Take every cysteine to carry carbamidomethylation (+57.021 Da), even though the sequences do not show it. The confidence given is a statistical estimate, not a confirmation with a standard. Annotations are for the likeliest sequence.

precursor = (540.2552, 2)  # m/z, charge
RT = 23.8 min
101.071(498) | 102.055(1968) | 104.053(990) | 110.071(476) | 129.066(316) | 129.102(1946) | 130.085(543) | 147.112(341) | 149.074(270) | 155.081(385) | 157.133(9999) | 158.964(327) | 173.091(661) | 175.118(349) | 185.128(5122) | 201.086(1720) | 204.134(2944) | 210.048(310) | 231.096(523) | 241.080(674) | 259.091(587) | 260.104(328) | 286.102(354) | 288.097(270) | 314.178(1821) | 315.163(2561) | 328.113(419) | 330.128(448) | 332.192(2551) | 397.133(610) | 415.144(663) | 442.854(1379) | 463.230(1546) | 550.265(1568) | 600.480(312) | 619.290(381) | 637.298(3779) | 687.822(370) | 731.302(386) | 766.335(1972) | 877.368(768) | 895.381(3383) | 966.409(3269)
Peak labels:
a2 157.133
b2 185.128
y6 637.298
y8 895.381
y9 966.409
y2 204.134
y3-17 315.163
y3 332.192
y7 766.335
imm(E) 102.055
y1-18 129.102
int. AE 201.086
y5 550.265
y4 463.230
imm(M) 104.053
y8-18 877.368
int. EE-18 241.080
int. AE-28 173.091
int. EE 259.091
y1-17 130.085
int. EE-28 231.096
imm(Q) 101.071
int. AEE 330.128
y6-18 619.290
y1 147.112
int. MQ 260.104
Peptide: LAEESSMQGK
Certainty: high, 99%
Elemental formula: C43H74N12O18S
Theoretical neutral mass: 1078.4965 Da
Backbone bonds with an ion: 9 of 9
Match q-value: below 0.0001
Precursor neutral mass: 1078.496 Da
Order not fixed by the main ion series: none

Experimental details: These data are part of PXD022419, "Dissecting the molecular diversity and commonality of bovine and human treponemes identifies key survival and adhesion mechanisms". Sample conditions: material: cell pellet. Enzyme: trypsin. Acquired on Q Exactive.